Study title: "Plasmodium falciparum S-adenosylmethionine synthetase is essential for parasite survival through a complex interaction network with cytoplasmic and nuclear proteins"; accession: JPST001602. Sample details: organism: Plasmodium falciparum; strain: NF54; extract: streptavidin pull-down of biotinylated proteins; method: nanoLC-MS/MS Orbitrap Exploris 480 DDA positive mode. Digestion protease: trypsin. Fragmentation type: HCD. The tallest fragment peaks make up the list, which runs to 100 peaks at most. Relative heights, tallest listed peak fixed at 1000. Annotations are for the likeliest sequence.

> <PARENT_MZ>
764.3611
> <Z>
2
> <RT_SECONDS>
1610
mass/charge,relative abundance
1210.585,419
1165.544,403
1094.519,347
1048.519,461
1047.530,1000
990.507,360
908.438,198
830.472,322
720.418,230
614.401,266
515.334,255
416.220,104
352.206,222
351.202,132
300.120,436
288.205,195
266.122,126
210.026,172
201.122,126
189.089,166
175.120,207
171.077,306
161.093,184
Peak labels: 175.120: y1 +R; 288.205: y2 +L; 515.334: y4 +NI; 614.401: y5 +V; 830.472: y7 +TD; 990.507: y8 +C[Carbamidomethyl]; 1047.530: y9 +G; 1210.585: y10 +Y; 189.089: b2 +TS; 171.077: b2-H2O; 300.120: b3-H2O; 161.093: a2
Matches:
1) TSEYGC[Carbamidomethyl]TDVNILR, firm
Formula: C63H102N18O24S
Calculated mass: 1526.7035 Da
Share of listed intensity explained: 62%
Bonds covered: 9 of 12
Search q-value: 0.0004
Precursor neutral mass: 1526.708 Da